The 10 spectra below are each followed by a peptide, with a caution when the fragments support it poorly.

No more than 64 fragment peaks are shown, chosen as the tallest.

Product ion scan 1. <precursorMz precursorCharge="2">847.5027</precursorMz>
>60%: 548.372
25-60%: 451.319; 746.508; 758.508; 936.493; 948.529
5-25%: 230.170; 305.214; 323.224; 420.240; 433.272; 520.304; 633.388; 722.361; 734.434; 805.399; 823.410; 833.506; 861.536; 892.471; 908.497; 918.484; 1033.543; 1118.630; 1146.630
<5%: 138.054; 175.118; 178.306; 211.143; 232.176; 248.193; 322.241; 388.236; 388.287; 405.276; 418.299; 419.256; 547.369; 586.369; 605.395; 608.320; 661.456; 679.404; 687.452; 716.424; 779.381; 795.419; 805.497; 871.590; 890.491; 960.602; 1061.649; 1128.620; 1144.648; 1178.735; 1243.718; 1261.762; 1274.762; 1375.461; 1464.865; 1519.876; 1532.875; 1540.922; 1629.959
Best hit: [+304.2071]-N[+0.9840]TSNTLPIPK[+304.2071]
Assignment confidence: 90%
Other possibilities: [+304.2071]-NTSN[+0.9840]TLPIPK[+304.2071] (5%)
Elemental formula: C63[13C]14H130N14[15N]4O23 | Monoisotopic mass: 1692.9907 Da | Precursor error: +0.1 ppm | Explained intensity: 58% | Bond coverage: 8 of 9 | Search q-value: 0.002 | Protein: Collagen alpha-1(XVII) chain (Col17a1, Q07563) | Protein's organism: Mus musculus | Neutral mass: 1692.991 Da
Explained peaks, taking the likeliest candidate: 451.319 y_1 | 548.372 y_2 | 661.456 y_3 | 758.508 y_4 | 871.590 y_5 | 1274.762 y_9 | 420.240 b_1 | 608.320 b_3 | 722.361 b_4 | 823.410 b_5 | 936.493 b_6 | 1033.543 b_7 | 1146.630 b_8 | 805.399 b_5-H2O | 918.484 b_6-H2O | 1128.620 b_8-H2O | 795.419 a_5 | 908.497 a_6 | 1118.630 a_8 | 211.143 LP internal | 305.214 cleaved tag

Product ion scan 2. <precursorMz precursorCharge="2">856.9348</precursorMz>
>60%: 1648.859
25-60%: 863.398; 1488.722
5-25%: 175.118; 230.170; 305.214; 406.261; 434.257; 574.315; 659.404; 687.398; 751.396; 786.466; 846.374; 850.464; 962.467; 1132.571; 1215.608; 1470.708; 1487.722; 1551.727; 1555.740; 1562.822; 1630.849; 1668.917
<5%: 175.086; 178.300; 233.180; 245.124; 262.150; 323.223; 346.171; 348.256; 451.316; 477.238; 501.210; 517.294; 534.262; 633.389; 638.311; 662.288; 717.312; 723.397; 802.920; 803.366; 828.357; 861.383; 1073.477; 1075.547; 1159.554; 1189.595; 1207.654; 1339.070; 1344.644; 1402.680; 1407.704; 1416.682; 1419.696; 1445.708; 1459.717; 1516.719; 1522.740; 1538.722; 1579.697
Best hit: [+304.2071]-EM[+15.9949]GIVPSW[+15.9949]GGTSR
Assignment confidence: 65%
Other possibilities: [+304.2071]-EM[+15.9949]GIVP[+15.9949]SWGGTSR (5%); other (30%)
Neutral mass: 1711.855 Da
Explained peaks, taking the likeliest candidate: 175.118 y_1 | 262.150 y_2 | 477.238 y_5 | 863.398 y_8 | 962.467 y_9 | 1075.547 y_10 | 1132.571 y_11 | 434.257 b_1 | 638.311 b_3 | 751.396 b_4 | 850.464 b_5 | 245.124 y_2-NH3 | 346.171 y_3-NH3 | 662.288 y_6-NH3 | 846.374 y_8-NH3 | 1215.608 y_12-CH4SO | 517.294 b_2-CH4SO | 574.315 b_3-CH4SO | 687.398 b_4-CH4SO | 786.466 b_5-CH4SO | 406.261 a_1 | 723.397 a_4 | 501.210 PSW[+15.9949]GG internal | 305.214 cleaved tag

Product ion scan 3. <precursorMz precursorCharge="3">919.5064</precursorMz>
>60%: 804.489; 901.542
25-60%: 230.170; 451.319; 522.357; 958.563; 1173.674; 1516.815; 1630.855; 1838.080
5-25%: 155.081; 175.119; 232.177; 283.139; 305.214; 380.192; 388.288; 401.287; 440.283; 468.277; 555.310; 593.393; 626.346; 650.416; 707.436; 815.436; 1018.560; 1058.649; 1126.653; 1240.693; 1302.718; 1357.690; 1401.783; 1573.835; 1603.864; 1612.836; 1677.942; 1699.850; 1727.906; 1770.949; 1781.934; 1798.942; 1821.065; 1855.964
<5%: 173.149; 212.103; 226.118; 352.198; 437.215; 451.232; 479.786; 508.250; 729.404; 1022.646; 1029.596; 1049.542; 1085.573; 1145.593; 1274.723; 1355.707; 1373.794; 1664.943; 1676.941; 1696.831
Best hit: [+304.2071]-YSAK[+304.2071]DEVDGGPAGPPGGAAK[+304.2071]
Assignment confidence: 99%
Elemental formula: C103[13C]21H197N25[15N]6O38 | Monoisotopic mass: 2755.4962 Da | Precursor error: +0.4 ppm | Explained intensity: 74% | Bond coverage: 19 of 19 | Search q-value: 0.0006 | Protein: Cell cycle control protein 50A (Tmem30a, Q8VEK0) | Protein's organism: Mus musculus | Neutral mass: 2755.497 Da
Explained peaks: 451.319 y_1 | 522.357 y_2 | 593.393 y_3 | 650.416 y_4 | 707.436 y_5 | 804.489 y_6 | 901.542 y_7 | 958.563 y_8 | 479.786 y_8++ | 1029.596 y_9 | 1126.653 y_10 | 1240.693 y_12 | 468.277 b_1 | 555.310 b_2 | 626.346 b_3 | 1058.649 b_4 | 1173.674 b_5 | 1302.718 b_6 | 1401.783 b_7 | 1516.815 b_8 | 1573.835 b_9 | 1630.855 b_10 | 1727.906 b_11 | 1798.942 b_12 | 1855.964 b_13 | 1612.836 b_10-H2O | 440.283 a_1 | 1274.723 a_6 | 1373.794 a_7 | 1770.949 a_12 | 155.081 GP internal | 212.103 GGP internal | 226.118 GPA internal | 283.139 GGPA internal | 380.192 PPGGA internal | 451.232 PPGGAA internal | 305.214 cleaved tag

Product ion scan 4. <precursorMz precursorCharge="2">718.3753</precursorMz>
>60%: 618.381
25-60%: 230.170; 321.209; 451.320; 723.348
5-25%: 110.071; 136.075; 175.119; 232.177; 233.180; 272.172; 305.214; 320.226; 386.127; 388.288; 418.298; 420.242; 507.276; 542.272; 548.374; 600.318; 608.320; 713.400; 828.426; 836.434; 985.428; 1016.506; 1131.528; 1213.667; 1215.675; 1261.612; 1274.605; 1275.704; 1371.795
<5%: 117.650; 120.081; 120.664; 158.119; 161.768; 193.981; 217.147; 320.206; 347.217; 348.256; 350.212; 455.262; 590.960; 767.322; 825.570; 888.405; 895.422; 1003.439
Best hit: [+304.2071]-DSTDIC[+45.9877]K[+304.2071]
Assignment confidence: 90%
Protein: Sorting nexin-6 (Snx6, Q6P8X1) | Protein's organism: Mus musculus | Neutral mass: 1434.736 Da
Explained peaks: 451.320 y_1 | 600.318 y_2 | 713.400 y_3 | 828.426 y_4 | 1016.506 y_6 | 420.242 b_1 | 507.276 b_2 | 608.320 b_3 | 723.348 b_4 | 836.434 b_5 | 985.428 b_6 | 305.214 cleaved tag

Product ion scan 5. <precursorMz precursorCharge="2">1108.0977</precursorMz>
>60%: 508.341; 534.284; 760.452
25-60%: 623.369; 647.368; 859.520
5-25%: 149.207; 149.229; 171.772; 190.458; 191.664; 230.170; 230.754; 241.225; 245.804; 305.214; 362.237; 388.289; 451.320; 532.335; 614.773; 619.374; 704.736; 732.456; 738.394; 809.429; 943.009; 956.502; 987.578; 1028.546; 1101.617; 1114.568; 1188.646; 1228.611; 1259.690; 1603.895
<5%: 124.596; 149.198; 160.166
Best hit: [+304.2071]-GGDIIVQNSAFADN[+0.9840]GK[+304.2071]
Assignment confidence: 99%
Elemental formula: C84[13C]14H157N21[15N]4O32 | Monoisotopic mass: 2214.1778 Da | Precursor error: +1.4 ppm | Explained intensity: 81% | Bond coverage: 14 of 15 | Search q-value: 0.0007 | Protein: Cell surface hyaluronidase (Cemip2, Q5FWI3) | Protein's organism: Mus musculus | Neutral mass: 2214.181 Da
Explained peaks: 451.320 y_1 | 508.341 y_2 | 623.369 y_3 | 738.394 y_4 | 809.429 y_5 | 956.502 y_6 | 1114.568 y_8 | 1228.611 y_9 | 362.237 b_1 | 534.284 b_3 | 647.368 b_4 | 760.452 b_5 | 859.520 b_6 | 987.578 b_7 | 1101.617 b_8 | 1188.646 b_9 | 1259.690 b_10 | 619.374 a_4 | 732.456 a_5 | 305.214 cleaved tag

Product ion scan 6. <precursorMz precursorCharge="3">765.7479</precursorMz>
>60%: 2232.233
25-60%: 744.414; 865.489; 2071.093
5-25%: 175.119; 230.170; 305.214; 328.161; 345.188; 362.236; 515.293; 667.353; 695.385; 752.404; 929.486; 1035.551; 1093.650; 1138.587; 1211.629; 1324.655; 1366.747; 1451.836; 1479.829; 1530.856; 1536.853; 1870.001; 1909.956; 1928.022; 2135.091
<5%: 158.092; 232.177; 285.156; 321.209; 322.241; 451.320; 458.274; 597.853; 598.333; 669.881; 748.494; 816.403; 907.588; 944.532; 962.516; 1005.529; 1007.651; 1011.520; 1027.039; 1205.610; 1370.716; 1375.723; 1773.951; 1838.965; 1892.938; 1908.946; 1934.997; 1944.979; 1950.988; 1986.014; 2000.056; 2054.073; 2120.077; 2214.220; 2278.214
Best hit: [+304.2071]-GP[+15.9949]K[+304.2071]GETGDIGPM[+15.9949]GLP[+15.9949]GR
Assignment confidence: 65%
Other possibilities: [+304.2071]-GP[+15.9949]K[+304.2071]GETGDIGP[+15.9949]MGLP[+15.9949]GR (10%); other (25%)
Neutral mass: 2294.222 Da
Explained peaks, taking the likeliest candidate: 175.119 y_1 | 345.188 y_3 | 458.274 y_4 | 515.293 y_5 | 816.403 y_8 | 929.486 y_9 | 362.236 b_1 | 907.588 b_3 | 1093.650 b_5 | 597.853 b_6++ | 1366.747 b_8 | 1479.829 b_9 | 1536.853 b_10 | 158.092 y_1-NH3 | 328.161 y_3-NH3 | 598.333 y_6-CH4SO | 695.385 y_7-CH4SO | 752.404 y_8-CH4SO | 865.489 y_9-CH4SO | 1138.587 y_12-CH4SO | 1324.655 y_14-CH4SO | 1870.001 y_16-CH4SO | 1451.836 a_9 | 744.414 prec-CH4SO+++ | 305.214 cleaved tag

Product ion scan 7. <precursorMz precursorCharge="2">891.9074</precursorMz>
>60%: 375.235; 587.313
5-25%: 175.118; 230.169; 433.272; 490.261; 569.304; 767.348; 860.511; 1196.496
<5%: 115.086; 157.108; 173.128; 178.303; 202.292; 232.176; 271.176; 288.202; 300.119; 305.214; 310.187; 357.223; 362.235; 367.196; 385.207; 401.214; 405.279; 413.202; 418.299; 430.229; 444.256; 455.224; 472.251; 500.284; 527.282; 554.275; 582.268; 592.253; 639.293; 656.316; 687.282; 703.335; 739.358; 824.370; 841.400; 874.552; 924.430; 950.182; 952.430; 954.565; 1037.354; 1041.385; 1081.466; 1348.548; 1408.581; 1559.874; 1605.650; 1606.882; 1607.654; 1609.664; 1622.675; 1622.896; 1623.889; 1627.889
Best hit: [+304.2071]-GAC[+45.9877]GQGQEDPN[+0.9840]SLR
Assignment confidence: 90%
Protein: Serine protease HTRA1 (Htra1, Q9R118) | Protein's organism: Mus musculus | Neutral mass: 1781.800 Da
Explained peaks: 175.118 y_1 | 288.202 y_2 | 375.235 y_3 | 490.261 y_4 | 587.313 y_5 | 362.235 b_1 | 433.272 b_2 | 582.268 b_3 | 639.293 b_4 | 767.348 b_5 | 824.370 b_6 | 952.430 b_7 | 1081.466 b_8 | 1196.496 b_9 | 1408.581 b_11 | 157.108 y_1-H2O | 271.176 y_2-NH3 | 357.223 y_3-H2O | 472.251 y_4-H2O | 569.304 y_5-H2O | 405.279 a_2 | 554.275 a_3 | 739.358 a_5 | 924.430 a_7 | 300.119 PN[+0.9840]S internal | 413.202 PN[+0.9840]SL internal | 305.214 cleaved tag

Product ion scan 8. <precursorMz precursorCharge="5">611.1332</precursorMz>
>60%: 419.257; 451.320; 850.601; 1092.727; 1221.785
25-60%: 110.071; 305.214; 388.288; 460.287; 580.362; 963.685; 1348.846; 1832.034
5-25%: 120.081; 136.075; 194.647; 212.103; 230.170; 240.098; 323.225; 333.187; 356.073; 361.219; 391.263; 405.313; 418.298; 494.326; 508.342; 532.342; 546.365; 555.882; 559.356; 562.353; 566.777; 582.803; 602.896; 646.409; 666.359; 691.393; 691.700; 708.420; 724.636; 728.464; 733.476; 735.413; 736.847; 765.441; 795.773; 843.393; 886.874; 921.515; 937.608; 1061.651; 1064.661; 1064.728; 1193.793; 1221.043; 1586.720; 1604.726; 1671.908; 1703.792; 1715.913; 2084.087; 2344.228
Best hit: [+304.2071]-IK[+304.2071]LEQQVDDLEGSLEQEK[+304.2071], carrying a calcium ion in place of two protons (+37.947 Da) at an undetermined site
Assignment confidence: 90%
Neutral mass: 3050.630 Da
Explained peaks: 451.320 y_1 | 580.362 y_2 | 708.420 y_3 | 1604.726 y_11 | 1703.792 y_12 | 418.298 b_1 | 850.601 b_2 | 963.685 b_3 | 1092.727 b_4 | 1348.846 b_6 | 1715.913 b_9 | 2344.228 b_15 | 562.353 y_2-H2O | 691.393 y_3-NH3 | 1586.720 y_11-H2O | 843.393 y_12-H2O++ | 2084.087 b_13-H2O | 1064.728 a_4 | 305.214 cleaved tag

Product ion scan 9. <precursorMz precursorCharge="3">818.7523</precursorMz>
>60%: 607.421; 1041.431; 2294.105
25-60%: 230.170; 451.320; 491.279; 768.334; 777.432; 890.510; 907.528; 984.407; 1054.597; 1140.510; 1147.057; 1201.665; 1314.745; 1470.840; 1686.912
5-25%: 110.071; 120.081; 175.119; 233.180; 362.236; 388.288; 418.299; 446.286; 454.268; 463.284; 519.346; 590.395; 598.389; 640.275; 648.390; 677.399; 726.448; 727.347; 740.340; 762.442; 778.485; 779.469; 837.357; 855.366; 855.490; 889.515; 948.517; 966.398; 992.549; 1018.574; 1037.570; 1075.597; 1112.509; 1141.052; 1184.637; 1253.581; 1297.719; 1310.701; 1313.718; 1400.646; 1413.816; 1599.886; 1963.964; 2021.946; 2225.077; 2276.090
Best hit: [+304.2071]-GEC[+45.9877]QSEGVLFFQGN[+0.9840]RK[+304.2071]
Assignment confidence: 90%
Neutral mass: 2453.235 Da
Explained peaks: 451.320 y_1 | 607.421 y_2 | 779.469 y_4 | 907.528 y_5 | 454.268 y_5++ | 1054.597 y_6 | 1201.665 y_7 | 1314.745 y_8 | 1413.816 y_9 | 1470.840 y_10 | 1599.886 y_11 | 1686.912 y_12 | 1963.964 y_14 | 362.236 b_1 | 491.279 b_2 | 640.275 b_3 | 768.334 b_4 | 855.366 b_5 | 984.407 b_6 | 1041.431 b_7 | 1253.581 b_9 | 1400.646 b_10 | 590.395 y_2-NH3 | 762.442 y_4-NH3 | 890.510 y_5-NH3 | 1037.570 y_6-NH3 | 1184.637 y_7-NH3 | 1297.719 y_8-NH3 | 837.357 b_5-H2O | 966.398 b_6-H2O | 463.284 a_2 | 740.340 a_4 | 120.081 imm(F)

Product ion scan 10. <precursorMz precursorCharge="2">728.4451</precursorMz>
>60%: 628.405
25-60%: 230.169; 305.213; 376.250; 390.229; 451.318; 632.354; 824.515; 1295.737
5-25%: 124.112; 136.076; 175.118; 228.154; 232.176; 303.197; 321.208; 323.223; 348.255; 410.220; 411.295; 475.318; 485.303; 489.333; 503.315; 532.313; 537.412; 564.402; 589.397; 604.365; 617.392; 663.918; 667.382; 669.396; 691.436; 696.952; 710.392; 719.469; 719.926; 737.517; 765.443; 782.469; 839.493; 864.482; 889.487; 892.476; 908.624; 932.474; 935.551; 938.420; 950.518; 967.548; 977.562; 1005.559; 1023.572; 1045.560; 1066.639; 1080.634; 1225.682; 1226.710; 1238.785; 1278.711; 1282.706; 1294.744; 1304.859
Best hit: [+304.2071]-AIQGW[+31.9898]LK[+304.2071]
Assignment confidence: 90%
Elemental formula: C55[13C]14H112N12[15N]4O17 | Monoisotopic mass: 1454.8742 Da | Precursor error: +1.0 ppm | Explained intensity: 34% | Bond coverage: 6 of 6 | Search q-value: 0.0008 | Protein: Triokinase/FMN cyclase (Tkfc, Q8VC30) | Protein's organism: Mus musculus | Neutral mass: 1454.876 Da
Explained peaks: 451.318 y_1 | 564.402 y_2 | 782.469 y_3 | 839.493 y_4 | 967.548 y_5 | 1080.634 y_6 | 376.250 b_1 | 489.333 b_2 | 617.392 b_3 | 892.476 b_5 | 1005.559 b_6 | 765.443 y_3-NH3 | 950.518 y_5-NH3 | 348.255 a_1 | 589.397 a_3 | 864.482 a_5 | 719.926 prec-NH3++ | 305.213 cleaved tag

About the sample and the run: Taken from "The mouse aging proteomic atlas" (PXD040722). Sampled organism(s): Mus musculus. For digestion, trypsin was used. The instrument in this experiment was Orbitrap Fusion Lumos.